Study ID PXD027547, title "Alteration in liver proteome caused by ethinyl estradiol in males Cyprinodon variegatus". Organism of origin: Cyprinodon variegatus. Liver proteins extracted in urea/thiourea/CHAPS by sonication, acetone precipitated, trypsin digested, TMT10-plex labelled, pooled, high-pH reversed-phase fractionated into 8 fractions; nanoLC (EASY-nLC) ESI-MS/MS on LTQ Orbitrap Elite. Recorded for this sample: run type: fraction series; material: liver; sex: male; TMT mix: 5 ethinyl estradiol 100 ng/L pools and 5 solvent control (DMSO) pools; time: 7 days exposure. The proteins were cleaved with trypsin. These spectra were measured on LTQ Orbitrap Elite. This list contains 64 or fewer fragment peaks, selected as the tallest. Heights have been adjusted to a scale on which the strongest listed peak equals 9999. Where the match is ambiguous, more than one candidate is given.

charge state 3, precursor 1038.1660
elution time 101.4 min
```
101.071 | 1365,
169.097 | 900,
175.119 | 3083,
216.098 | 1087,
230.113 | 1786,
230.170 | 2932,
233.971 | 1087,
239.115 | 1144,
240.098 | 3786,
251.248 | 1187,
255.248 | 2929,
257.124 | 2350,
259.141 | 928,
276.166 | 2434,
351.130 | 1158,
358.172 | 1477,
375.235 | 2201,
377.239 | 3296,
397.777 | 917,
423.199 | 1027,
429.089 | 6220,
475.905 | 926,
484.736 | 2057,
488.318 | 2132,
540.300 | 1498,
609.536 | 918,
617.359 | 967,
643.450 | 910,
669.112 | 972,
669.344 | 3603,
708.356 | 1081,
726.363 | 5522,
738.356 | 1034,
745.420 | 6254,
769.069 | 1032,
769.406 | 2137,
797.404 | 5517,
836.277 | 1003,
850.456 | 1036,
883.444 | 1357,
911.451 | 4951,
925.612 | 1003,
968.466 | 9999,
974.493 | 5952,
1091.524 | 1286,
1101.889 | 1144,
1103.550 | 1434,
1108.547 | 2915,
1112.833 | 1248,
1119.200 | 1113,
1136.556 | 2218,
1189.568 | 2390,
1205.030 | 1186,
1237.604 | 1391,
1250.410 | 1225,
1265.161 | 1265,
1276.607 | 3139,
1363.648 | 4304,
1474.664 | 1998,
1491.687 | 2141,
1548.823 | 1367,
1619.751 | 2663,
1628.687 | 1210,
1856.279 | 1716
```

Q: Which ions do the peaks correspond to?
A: 175.119 y1 | 276.166 y2 | 375.235 y3 | 488.318 y4 | 617.359 y5 | 745.420 y6 | 974.493 y9 | 1189.568 y11 | 1276.607 y12 | 1363.648 y13 | 1491.687 y14 | 1619.751 y15 | 377.239 b1 | 540.300 b2 | 669.344 b3 | 726.363 b4 | 797.404 b5 | 911.451 b6 | 968.466 b7 | 1136.556 b9 | 1237.604 b10 | 259.141 y2-17 | 1474.664 y14-17 | 708.356 b4-18 | 769.406 a5 | 883.444 a6 | 169.097 int. PA | 216.098 int. QS | 230.113 int. TQ | 257.124 int. QQ | 358.172 int. TQQ | 101.071 Q immonium | 230.170 cleaved tag

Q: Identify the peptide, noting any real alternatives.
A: {"[TMT6plex]-FYEGANGPATQQQQSSSQGGDQELVTR": "99%"}

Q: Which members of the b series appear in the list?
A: b1, b2, b3, b4, b5, b6, b7, b9 and b10.

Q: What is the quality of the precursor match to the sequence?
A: Theoretical m/z = 1038.1638, thus error = +2.1 ppm.

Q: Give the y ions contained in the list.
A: y1, y2, y3, y4, y5, y6, y9, y11, y12, y13, y14 and y15.

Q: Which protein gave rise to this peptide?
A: Eukaryotic translation elongation factor 1 delta a (guanine nucleotide exchange protein) (A0A3Q2DKY5), residues 223 to 249.